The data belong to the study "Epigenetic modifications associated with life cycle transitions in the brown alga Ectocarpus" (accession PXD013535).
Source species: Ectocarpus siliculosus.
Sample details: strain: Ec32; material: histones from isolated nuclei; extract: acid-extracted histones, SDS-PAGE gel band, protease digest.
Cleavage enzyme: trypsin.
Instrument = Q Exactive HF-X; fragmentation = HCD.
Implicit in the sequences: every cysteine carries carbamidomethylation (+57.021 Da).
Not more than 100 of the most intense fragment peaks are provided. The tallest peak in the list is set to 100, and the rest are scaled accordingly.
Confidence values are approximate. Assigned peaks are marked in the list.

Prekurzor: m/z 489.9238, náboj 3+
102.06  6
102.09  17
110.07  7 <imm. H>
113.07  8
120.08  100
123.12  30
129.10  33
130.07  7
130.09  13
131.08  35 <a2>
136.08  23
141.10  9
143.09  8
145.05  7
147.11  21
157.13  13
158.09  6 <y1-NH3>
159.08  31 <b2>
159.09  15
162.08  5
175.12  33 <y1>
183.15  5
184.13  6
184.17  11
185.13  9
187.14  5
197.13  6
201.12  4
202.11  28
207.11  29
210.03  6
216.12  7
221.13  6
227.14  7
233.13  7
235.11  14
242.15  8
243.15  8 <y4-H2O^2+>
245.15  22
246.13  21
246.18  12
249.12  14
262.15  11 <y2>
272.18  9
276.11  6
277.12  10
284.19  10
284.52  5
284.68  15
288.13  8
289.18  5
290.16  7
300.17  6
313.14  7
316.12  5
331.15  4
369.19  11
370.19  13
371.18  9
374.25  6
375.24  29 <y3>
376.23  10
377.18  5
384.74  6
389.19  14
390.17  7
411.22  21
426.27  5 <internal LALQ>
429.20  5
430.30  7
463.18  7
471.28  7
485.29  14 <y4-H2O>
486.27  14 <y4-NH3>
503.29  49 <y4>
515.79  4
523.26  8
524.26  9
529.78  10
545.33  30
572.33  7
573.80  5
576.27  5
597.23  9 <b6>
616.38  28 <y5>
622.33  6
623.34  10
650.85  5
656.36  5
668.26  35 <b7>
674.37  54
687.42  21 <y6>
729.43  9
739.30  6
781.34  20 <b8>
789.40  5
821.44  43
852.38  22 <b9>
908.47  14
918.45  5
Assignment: GTDHDAALALQLSR, probability 99%
Modifications: none | Elemental formula: C61H102N20O22 | Precursor mass error: +1.2 ppm | Share of listed intensity explained: 27% | Bond coverage: 9 of 13 | From protein: CUE domain-containing protein (Esi_0046_0040, D7G1U7) | Protein positions: 71-84 | Species: Ectocarpus siliculosus | Measured neutral mass: 1466.750 Da | Order not fixed by the main ion series: G1-T2, D3-A6
Another precursor seems to contribute: ASFEDAIVK/2 at m/z 490.26, with y1 147.11, y2 246.18, y4 430.30, y5 545.33, y6 674.37, y7 821.44, y8 908.47